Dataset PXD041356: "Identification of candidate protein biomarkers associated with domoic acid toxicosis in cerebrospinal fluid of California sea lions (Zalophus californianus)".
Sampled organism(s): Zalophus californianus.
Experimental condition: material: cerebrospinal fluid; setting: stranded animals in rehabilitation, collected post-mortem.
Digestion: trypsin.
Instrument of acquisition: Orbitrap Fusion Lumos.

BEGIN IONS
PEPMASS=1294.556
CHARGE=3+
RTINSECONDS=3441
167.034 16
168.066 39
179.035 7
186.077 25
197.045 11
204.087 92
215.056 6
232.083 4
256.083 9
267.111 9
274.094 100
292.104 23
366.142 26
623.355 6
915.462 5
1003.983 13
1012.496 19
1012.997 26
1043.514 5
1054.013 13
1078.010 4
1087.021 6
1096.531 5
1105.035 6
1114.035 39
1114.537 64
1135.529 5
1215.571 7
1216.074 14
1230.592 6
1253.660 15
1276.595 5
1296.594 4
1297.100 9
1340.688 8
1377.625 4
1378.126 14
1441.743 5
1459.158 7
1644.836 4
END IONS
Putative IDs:
* HEN(HexNAc3Hex5Fuc1NeuAc1)TTTSPIQYEFSLTR via the M+1 peak, 90%
Molecular formula: C159H250N28O83; Calculated mass: 3879.6202 Da; Share of listed intensity explained: 82%; Cleavages seen: 7 of 16; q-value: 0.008; Taxon: Zalophus californianus; Measured neutral mass: 3880.646 Da (M+1 peak)
Matched peaks:
oxonium HexNAc-2H2O 168.066
oxonium HexNAc-H2O 186.077
oxonium HexNAc 204.087
b2 267.111
oxonium NeuAc-H2O 274.094
oxonium NeuAc 292.104
oxonium HexHexNAc 366.142
y5 623.355
y7 915.462
Y0^2+ 1012.496
Y0^2+ 13C 1012.997
y8 1043.514
Y1^2+ 1114.035
Y1^2+ 13C 1114.537
Y2^2+ 1215.571
Y2^2+ 13C 1216.074
y10 1253.660
Y3^2+ 1296.594
Y3^2+ 13C 1297.100
y11 1340.688
Y4^2+ 1377.625
Y4^2+ 13C 1378.126
y12 1441.743